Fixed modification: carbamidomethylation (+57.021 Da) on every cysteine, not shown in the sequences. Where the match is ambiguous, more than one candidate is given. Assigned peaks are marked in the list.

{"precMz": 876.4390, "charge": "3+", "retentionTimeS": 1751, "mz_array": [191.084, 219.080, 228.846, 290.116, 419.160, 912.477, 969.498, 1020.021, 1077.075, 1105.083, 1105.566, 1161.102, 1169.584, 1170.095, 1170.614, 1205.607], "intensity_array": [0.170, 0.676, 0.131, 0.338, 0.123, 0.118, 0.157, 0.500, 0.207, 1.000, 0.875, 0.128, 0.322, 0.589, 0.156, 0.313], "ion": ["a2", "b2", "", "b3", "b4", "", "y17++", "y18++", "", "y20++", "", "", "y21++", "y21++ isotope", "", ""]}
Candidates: {"M[+15.9949]AAEGLTDNAAWKAERPGQQTIPR": "tentative, 60%"}
Precursor neutral mass: 2626.295 Da

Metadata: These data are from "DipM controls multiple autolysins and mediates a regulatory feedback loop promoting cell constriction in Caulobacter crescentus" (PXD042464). This one is from Caulobacter vibrioides. Sample conditions: strain: NA1000 derivative; material: cells; extract: anti-FLAG co-immunoprecipitation after formaldehyde crosslinking. Proteins were digested with trypsin. Precursors were fragmented using HCD; instrument: Q Exactive Plus.